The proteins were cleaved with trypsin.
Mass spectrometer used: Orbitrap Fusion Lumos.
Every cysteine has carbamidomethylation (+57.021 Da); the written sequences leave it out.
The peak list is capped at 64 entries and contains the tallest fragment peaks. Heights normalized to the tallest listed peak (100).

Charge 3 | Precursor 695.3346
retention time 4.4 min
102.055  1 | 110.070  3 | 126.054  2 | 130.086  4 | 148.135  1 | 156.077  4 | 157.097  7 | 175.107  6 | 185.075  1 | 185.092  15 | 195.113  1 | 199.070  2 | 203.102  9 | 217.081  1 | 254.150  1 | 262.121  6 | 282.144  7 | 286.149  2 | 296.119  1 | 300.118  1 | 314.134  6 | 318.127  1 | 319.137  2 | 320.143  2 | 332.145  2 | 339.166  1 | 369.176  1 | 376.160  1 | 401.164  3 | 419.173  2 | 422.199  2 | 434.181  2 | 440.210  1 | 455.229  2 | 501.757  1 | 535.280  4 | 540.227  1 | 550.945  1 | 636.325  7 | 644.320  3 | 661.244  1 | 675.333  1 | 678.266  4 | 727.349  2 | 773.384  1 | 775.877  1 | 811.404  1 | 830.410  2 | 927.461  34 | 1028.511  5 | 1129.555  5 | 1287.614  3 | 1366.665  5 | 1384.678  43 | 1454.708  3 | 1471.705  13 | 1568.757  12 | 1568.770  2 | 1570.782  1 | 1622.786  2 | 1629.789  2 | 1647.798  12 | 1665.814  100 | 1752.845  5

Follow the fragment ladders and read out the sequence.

Precursor at m/z 695.3346 and 3+, hence neutral mass 2082.982 Da.

y series, read from the C-terminus, beginning at water plus a proton (19.018):
y? 535.280: +516.262 = a gap that this step does not resolve
y? 636.325: +101.045 = T
y? 773.384: +137.059 = H
y? 830.410: +57.026 = G
y? 927.461: +97.051 = P
y? 1028.511: +101.050 = T
y? 1129.555: +101.044 = T
y? 1287.614: +158.059 = a gap that fits A + S, or G + T (order open)
y? 1384.678: +97.064 = P
y? 1471.705: +87.027 = S
y? 1568.770: +97.065 = P
y? 1665.814: +97.044 = P
y? 1752.845: +87.031 = S
Interval from the last y ion to the full peptide (MH+): 331.14 = a gap that this step does not resolve

From the N-terminus, the b series, with one proton (1.007) as its origin:
b2 203.102: +202.095 = a gap that fits A + M, or T + T (order open)
b3 332.145: +129.043 = E
b4 419.173: +87.028 = S

These singly charged ions give only part of the sequence: <202.095>ESPPSP<158.059>TTPGHT<516.262>.

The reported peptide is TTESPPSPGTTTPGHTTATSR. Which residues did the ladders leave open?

- TT: calculated 202.095, observed 202.095
- GT: calculated 158.069, observed 158.059
- TATSR: calculated 516.266, observed 516.262
Whole peptide: calculated 2082.982 Da, measured 2082.982.

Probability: 99%
Identified fragments: 535.280 y5, 636.325 y6, 773.384 y7, 830.410 y8, 927.461 y9, 1028.511 y10, 1129.555 y11, 1287.614 y13, 644.320 y13++, 1384.678 y14, 1471.705 y15, 1568.770 y16, 1665.814 y17, 1752.845 y18, 203.102 b2, 332.145 b3, 419.173 b4, 455.229 y9-H2O++, 1366.665 y14-H2O, 727.349 y15-H2O++, 775.877 y16-H2O++, 1647.798 y17-H2O, 185.092 b2-H2O, 314.134 b3-H2O, 401.164 b4-H2O, 175.107 a2, 195.113 internal PP, 199.070 internal ES-H2O, 217.081 internal ES, 282.144 internal SPP, 300.118 internal TES-H2O, 318.127 internal TES, 339.166 internal PSPG, 369.176 internal SPPS, 440.210 internal PSPGT, 102.055 E immonium, 110.070 H immonium